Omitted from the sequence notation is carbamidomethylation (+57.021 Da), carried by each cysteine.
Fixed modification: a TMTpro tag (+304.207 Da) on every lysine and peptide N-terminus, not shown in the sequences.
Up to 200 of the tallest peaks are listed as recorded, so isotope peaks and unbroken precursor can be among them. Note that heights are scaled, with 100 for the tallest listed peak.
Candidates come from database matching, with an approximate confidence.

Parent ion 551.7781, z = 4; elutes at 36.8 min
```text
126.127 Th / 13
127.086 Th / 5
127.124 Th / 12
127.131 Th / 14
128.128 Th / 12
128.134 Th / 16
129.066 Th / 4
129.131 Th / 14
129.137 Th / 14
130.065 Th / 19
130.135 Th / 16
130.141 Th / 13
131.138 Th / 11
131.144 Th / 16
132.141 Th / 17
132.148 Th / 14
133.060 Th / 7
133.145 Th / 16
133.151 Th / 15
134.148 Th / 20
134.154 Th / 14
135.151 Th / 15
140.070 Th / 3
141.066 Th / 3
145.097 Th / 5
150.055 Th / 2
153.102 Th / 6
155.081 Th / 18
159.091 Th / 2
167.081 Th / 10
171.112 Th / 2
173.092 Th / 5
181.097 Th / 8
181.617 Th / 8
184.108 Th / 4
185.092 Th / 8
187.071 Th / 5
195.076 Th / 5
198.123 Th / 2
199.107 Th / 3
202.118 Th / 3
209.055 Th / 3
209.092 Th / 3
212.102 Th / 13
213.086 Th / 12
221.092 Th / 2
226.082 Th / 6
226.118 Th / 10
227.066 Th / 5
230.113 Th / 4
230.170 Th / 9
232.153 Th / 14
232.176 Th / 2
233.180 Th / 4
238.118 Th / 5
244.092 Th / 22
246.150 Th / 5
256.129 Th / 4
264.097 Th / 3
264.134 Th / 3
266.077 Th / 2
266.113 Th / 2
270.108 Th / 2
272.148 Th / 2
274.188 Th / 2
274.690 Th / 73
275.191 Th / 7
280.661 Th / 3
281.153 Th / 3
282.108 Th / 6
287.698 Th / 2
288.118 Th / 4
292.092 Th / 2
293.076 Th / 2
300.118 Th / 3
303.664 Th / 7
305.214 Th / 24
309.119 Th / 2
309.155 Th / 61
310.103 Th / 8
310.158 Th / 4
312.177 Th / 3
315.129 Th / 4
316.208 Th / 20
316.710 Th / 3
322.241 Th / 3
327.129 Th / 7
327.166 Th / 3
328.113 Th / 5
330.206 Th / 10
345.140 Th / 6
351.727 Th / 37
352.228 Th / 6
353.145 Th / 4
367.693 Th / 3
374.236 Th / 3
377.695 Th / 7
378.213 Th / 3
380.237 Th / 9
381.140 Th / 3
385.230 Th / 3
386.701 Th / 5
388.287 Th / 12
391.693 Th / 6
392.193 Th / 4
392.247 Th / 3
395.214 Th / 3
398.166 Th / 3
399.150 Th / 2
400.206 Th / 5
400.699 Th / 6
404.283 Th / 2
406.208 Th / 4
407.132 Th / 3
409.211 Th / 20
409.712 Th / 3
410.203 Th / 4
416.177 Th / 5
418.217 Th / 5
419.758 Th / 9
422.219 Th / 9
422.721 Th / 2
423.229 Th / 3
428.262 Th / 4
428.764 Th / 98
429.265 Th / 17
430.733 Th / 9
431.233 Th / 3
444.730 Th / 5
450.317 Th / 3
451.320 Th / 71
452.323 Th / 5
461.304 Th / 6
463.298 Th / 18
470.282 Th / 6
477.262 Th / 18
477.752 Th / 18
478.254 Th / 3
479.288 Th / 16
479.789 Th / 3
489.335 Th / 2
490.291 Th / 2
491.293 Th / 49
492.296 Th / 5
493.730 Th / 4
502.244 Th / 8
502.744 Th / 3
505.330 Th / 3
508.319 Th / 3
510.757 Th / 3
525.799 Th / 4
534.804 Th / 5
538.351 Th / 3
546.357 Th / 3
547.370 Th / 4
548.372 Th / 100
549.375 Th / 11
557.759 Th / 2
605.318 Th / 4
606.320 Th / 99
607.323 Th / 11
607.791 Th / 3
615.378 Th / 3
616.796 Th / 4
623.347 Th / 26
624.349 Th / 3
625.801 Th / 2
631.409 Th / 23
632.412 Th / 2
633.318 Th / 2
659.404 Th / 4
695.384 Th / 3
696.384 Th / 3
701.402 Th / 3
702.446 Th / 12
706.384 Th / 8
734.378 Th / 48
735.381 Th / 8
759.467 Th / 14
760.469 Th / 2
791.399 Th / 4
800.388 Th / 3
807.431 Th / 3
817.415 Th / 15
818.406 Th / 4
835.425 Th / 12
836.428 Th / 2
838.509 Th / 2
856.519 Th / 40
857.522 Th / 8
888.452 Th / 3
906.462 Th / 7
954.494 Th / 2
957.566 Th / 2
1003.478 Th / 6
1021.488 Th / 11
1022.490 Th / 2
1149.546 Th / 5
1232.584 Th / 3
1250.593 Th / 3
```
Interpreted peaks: y1 = 451.320; y2 = 548.372; y2(2+) = 274.690; y6 = 954.494; y6(2+) = 477.752; b1 = 491.293; b2 = 606.320; b3 = 734.378; b4 = 835.425; b5 = 906.462; b6 = 1021.488; b7 = 1149.546; b8 = 1250.593; y3-98 = 631.409; y3-98(2+) = 316.208; y4-98 = 702.446; y4-98(2+) = 351.727; y5-98 = 759.467; y5-98(2+) = 380.237; y6-98 = 856.519; y6-98(2+) = 428.764; y7-98 = 957.566; y7-98(2+) = 479.288; b4-18 = 817.415; b4-17 = 818.406; b5-18 = 888.452; b6-18 = 1003.478; b8-18 = 1232.584; a1 = 463.298; a3 = 706.384; a4 = 807.431; int PG-28 = 127.086; int GA = 129.066; int TA-28 = 145.097; int PG = 155.081; int TP-28 = 171.112; int TA = 173.092; int TP-18 = 181.097; int AD = 187.071; int TP = 199.107; int QT-28 = 202.118; int QT-18 = 212.102; int PGA = 226.118; int QT = 230.113; int TPG-18 = 238.118; int DQ = 244.092; int TPG = 256.129; int TAD-18 = 270.108; int TAD = 288.118; int QTP-18 = 309.155; int ADQ = 315.129; int DQT-18 = 327.129; int QTP = 327.166; int DQT = 345.140; int PGAT[Phospho] = 407.132; int DQTA = 416.177; imm(W) = 159.091; cleaved tag = 305.214; reporter ion = 126.127; reporter ion = 127.124; reporter ion = 127.131; reporter ion = 128.128; reporter ion = 128.134; reporter ion = 129.131; reporter ion = 129.137; reporter ion = 130.135; reporter ion = 130.141; reporter ion = 131.138; reporter ion = 131.144; reporter ion = 132.141; reporter ion = 132.148; reporter ion = 133.145; reporter ion = 133.151; reporter ion = 134.148; reporter ion = 134.154; reporter ion = 135.151; y2(2+) isotope = 275.191; int QTP-18 isotope = 310.158; y3-98(2+) isotope = 316.710; y4-98(2+) isotope = 352.228; y6-98(2+) isotope = 429.265; y1 isotope = 452.323; y6(2+) isotope = 478.254; y7-98(2+) isotope = 479.789; b1 isotope = 492.296; y2 isotope = 549.375; b2 isotope = 607.323; y3-98 isotope = 632.412; b3 isotope = 735.381; y5-98 isotope = 760.469; b4 isotope = 836.428; y6-98 isotope = 857.522; b6 isotope = 1022.490
Peptide matches:
1) WDQTADQTPGAT[Phospho]PK | 99%
Mods: phosphorylation on T12
Elemental formula: C81[13C]14H149N20[15N]4O33P
Error: +1.1 ppm
Cleavages seen: 10 of 13
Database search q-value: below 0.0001
Source protein: Splicing factor 3B subunit 1 (SF3B1, O75533)
Residues the ladder does not order: P9-T12

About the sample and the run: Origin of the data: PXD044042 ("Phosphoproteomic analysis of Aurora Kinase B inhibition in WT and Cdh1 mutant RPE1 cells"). Taxonomy: Homo sapiens. Conditions of this sample: strain: RPE1; material: cells; tmt mix: wild type and Cdh1 mutant, barasertib and untreated. Proteolysis was carried out with trypsin. Instrument used: Orbitrap Eclipse. Fragmentation used: HCD.